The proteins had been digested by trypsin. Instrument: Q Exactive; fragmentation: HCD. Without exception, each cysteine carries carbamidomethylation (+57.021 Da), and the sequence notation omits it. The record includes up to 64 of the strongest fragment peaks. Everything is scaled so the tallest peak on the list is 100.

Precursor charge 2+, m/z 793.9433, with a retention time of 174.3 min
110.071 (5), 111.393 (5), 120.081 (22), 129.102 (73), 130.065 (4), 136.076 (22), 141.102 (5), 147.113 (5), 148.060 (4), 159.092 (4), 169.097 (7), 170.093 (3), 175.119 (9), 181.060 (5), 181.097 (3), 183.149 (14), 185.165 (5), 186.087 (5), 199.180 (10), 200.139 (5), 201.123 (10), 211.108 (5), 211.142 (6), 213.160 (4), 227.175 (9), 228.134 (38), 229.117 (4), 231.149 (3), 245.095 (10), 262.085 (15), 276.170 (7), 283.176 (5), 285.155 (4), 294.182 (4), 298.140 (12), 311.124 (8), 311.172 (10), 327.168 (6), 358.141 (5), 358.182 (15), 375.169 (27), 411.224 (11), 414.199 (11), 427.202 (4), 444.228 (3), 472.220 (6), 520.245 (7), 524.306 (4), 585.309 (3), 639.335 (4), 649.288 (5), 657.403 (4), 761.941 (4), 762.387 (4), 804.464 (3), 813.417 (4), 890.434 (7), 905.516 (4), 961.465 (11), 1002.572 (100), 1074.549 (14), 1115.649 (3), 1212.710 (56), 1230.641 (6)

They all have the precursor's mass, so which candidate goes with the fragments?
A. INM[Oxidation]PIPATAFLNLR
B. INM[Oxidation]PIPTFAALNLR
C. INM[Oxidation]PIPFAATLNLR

B, which is INM[Oxidation]PIPTFAALNLR. Counting the matched b and y ions gives 9 for A, 11 for B and 9 for C.

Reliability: confident
Labelled peaks:
120.081	F immonium
175.119	y1
183.149	internal-PI-CO
200.139	a2
211.108	b2-NH3
211.142	internal-PI
228.134	b2
245.095	internal-M[Oxidation]P
262.085	internal-NM[Oxidation]
311.172	b3-CH4SO
358.141	b3-NH3
375.169	b3
444.228	a4
472.220	b4
585.309	b5
657.403	y6
761.941	parent-CH4SO²⁺
804.464	y7
905.516	y8
1002.572	y9
1115.649	y10
1212.710	y11